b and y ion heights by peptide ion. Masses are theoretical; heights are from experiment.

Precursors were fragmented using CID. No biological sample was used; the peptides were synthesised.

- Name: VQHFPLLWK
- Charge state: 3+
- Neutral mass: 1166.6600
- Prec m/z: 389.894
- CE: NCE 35
idx,MZ,Abundance,Annotation
1,147.113,4,y1
2,183.100,3,b3++
3,223.642,5,y3++
4,228.134,4,b2
5,256.634,16,b4++
6,280.184,1,y4++
7,305.161,32,b5++
8,328.710,92,y5++
9,333.192,22,y2
10,361.703,59,b6++
11,365.193,55,b3
12,402.244,23,y6++
13,418.245,6,b7++
14,446.276,100,y3
15,470.774,50,y7++
16,511.285,5,b8++
17,512.262,35,b4
18,534.803,49,y8++
19,559.360,30,y4
20,609.314,6,b5
21,656.413,40,y5
22,722.398,6,b6
23,803.481,3,y6
24,835.482,5,b7

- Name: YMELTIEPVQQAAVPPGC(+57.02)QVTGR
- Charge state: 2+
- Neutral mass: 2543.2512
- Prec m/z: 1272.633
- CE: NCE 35
idx,MZ,Abundance,Annotation
1,424.154,1,b3
2,432.257,1,y4
3,537.238,1,b4
4,560.315,1,y5
5,571.293,1,y11++
6,638.285,1,b5
7,720.346,1,y6
8,751.370,1,b6
9,777.367,3,y7
10,784.404,1,y15++
11,874.420,1,y8
12,880.412,1,b7
13,897.452,1,y17++
14,971.473,100,y9
15,977.465,1,b8
16,1004.518,1,y19++
17,1070.541,3,y10
18,1076.533,1,b9
19,1125.581,1,y21++
20,1141.578,2,y11
21,1191.101,1,y22++
22,1204.592,1,b10
23,1212.615,2,y12
24,1332.650,1,b11
25,1340.674,1,y13
26,1403.688,1,b12
27,1468.733,1,y14
28,1474.725,1,b13
29,1567.801,1,y15
30,1573.793,21,b14
31,1664.854,5,y16
32,1670.846,1,b15
33,1793.896,2,y17
34,1824.920,1,b17
35,1906.980,1,y18
36,1984.951,1,b18

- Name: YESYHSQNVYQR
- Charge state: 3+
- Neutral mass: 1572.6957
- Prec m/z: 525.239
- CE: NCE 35
idx,MZ,Abundance,Annotation
1,175.119,1,y1
2,233.624,1,y3++
3,283.158,1,y4++
4,293.113,12,b2
5,303.178,1,y2
6,340.180,1,y5++
7,340.637,1,b5++
8,380.145,1,b3
9,384.153,1,b6++
10,447.725,3,y7++
11,448.183,3,b7++
12,466.241,20,y3
13,505.204,2,b8++
14,516.255,5,y8++
15,543.209,1,b4
16,554.738,6,b9++
17,565.309,3,y4
18,597.786,3,y9++
19,636.270,1,b10++
20,641.302,100,y10++
21,679.352,4,y5
22,680.267,2,b5
23,700.299,1,b11++
24,705.823,14,y11++
25,767.299,1,b6
26,807.411,1,y6
27,894.443,1,y7
28,895.358,1,b7
29,1009.401,1,b8
30,1031.502,1,y8
31,1108.469,1,b9

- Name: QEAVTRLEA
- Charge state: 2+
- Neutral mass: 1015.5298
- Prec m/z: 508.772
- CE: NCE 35
idx,MZ,Abundance,Annotation
1,219.098,4,y2
2,258.108,10,b2
3,295.169,1,y5++
4,329.146,6,b3
5,332.182,5,y3
6,343.185,1,b6++
7,344.703,2,y6++
8,380.222,4,y7++
9,399.727,8,b7++
10,428.214,7,b4
11,444.743,1,y8++
12,464.248,38,b8++
13,488.283,16,y4
14,529.262,1,b5
15,589.330,100,y5
16,685.363,3,b6
17,688.399,15,y6
18,759.436,27,y7
19,798.447,5,b7
20,888.479,1,y8
21,927.489,1,b8

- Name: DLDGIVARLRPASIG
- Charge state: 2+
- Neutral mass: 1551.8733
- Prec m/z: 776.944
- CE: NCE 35
idx,MZ,Abundance,Annotation
1,229.118,1,b2
2,276.155,1,y3
3,344.145,1,b3
4,347.193,1,y4
5,357.219,1,y7++
6,401.167,1,b4
7,435.269,1,y8++
8,444.245,2,y5
9,470.788,1,y9++
10,477.274,1,b9++
11,514.251,1,b5
12,520.322,1,y10++
13,555.325,4,b10++
14,576.864,1,y11++
15,600.346,2,y6
16,605.375,100,y12++
17,613.319,1,b6
18,639.370,1,b12++
19,662.888,3,y13++
20,682.886,3,b13++
21,684.356,3,b7
22,713.430,3,y7
23,719.430,42,y14++
24,739.428,5,b14++
25,840.457,1,b8
26,869.532,1,y8
27,940.569,1,y9
28,953.541,1,b9
29,1039.637,1,y10
30,1109.643,1,b10
31,1152.721,1,y11
32,1206.695,1,b11
33,1209.743,1,y12
34,1324.770,1,y13
35,1364.765,1,b13

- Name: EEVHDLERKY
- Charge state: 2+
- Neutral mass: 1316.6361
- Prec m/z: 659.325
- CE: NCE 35
idx,MZ,Abundance,Annotation
1,259.092,5,b2
2,305.627,1,b5++
3,310.176,7,y2
4,358.161,1,b3
5,412.219,1,y6++
6,466.277,35,y3
7,480.749,73,y7++
8,495.220,21,b4
9,504.741,5,b8++
10,530.283,79,y8++
11,568.788,100,b9++
12,594.804,18,y9++
13,595.320,29,y4
14,610.247,22,b5
15,708.404,48,y5
16,723.331,8,b6
17,823.431,67,y6
18,852.373,20,b7
19,960.490,29,y7
20,1008.474,10,b8
21,1059.558,4,y8
22,1136.569,2,b9
23,1188.601,1,y9